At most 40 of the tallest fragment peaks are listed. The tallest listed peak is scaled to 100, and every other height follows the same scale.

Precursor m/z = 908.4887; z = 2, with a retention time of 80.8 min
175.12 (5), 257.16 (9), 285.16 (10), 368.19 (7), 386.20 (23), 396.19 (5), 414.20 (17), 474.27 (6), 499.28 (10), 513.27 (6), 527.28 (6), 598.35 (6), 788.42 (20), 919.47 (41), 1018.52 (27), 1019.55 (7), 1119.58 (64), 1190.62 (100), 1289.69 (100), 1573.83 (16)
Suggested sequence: LEGGGIVATVMSNLGLER [0.99]
Mods: none; Chemical formula: C77H134N22O26S; Calculated mass: 1814.9560 Da; Mass error: +3.7 ppm; Share of listed intensity explained: 93%; Bond coverage: 10 of 17; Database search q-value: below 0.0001; Organism: Brucella abortus
Peaks accounted for: 175.12 is y1 | 285.16 is int. NLG | 386.20 is a5 | 396.19 is b5-H2O | 414.20 is b5 | 474.27 is y4 | 499.28 is a6 | 527.28 is b6 | 788.42 is y7 | 919.47 is y8 | 1018.52 is y9 | 1119.58 is y10 | 1190.62 is y11 | 1289.69 is y12 | 1573.83 is y16

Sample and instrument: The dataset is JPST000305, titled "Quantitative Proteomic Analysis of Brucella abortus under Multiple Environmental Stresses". The sample was sourced from Brucella abortus. Digestion of the proteins employed trypsin. Instrument used: Q Exactive.